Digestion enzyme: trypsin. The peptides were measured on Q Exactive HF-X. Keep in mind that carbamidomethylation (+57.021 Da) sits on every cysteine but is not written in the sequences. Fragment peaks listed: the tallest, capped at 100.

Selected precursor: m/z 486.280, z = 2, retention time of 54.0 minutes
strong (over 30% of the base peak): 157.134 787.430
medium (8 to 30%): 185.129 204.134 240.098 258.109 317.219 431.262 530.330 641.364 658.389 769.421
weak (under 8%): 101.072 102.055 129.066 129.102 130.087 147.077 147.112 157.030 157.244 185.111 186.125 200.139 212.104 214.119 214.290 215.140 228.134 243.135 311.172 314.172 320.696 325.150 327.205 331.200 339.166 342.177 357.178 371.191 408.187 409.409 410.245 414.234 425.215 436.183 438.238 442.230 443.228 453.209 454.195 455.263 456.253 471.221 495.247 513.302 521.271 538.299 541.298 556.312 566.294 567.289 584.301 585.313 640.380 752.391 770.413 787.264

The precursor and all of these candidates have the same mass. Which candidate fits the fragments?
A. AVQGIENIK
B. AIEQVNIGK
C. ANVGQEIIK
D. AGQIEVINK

It is B, AIEQVNIGK.

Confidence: secure, 99%
Assigned peaks:
101.072: imm Q
102.055: imm E
129.102: y1-H2O
130.087: y1-NH3
147.112: y1
157.134: a2
185.129: b2
186.125: y2-H2O
200.139: QV-CO internal
204.134: y2
214.119: VN internal
215.140: IE-CO internal
228.134: QV internal
240.098: EQ-H2O internal
243.135: IE internal
258.109: EQ internal
314.172: b3
317.219: y3
327.205: VNI internal
339.166: EQV-H2O internal
342.177: QVN internal
357.178: EQV internal
371.191: IEQ internal
414.234: y4-NH3
431.262: y4
442.230: b4
455.263: QVNI internal
471.221: EQVN internal
513.302: y5-NH3
530.330: y5
541.298: b5
641.364: y6-NH3
658.389: y6
769.421: y7-H2O
787.430: y7